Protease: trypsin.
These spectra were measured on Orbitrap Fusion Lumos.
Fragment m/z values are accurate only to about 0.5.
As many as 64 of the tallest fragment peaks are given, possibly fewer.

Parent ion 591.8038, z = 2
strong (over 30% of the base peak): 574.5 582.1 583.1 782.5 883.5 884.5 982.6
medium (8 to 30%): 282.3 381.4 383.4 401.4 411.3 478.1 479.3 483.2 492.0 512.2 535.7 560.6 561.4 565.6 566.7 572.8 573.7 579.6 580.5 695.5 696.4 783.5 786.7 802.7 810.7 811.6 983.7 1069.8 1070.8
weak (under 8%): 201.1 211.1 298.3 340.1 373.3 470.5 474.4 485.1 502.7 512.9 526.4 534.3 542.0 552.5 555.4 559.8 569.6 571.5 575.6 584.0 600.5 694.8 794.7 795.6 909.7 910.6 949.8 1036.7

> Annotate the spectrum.
381.4 -> y3, 695.5 -> y6, 782.5 -> y7, 883.5 -> y8, 982.6 -> y9, 492.0 -> y9++, 1069.8 -> y10, 401.4 -> b4, 1036.7 -> b10, 526.4 -> y10-H2O++, 282.3 -> b3-H2O, 383.4 -> b4-H2O, 470.5 -> b5-H2O, 600.5 -> b6-NH3, 583.1 -> p-H2O++, 696.4 -> y6 13C, 783.5 -> y7 13C, 884.5 -> y8 13C, 983.7 -> y9 13C, 1070.8 -> y10 13C

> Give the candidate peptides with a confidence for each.
ISVTSENAFSK
Match confidence: near certain, 99%
Also possible: none in contention

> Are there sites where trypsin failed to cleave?
Missed cleavages: none.

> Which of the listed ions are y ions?
y3, y6, y7, y8, y9 and y10.

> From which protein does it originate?
Large ribosomal subunit protein eL22 (SELMODRAFT_270704, D8RB37), residues 70 to 80.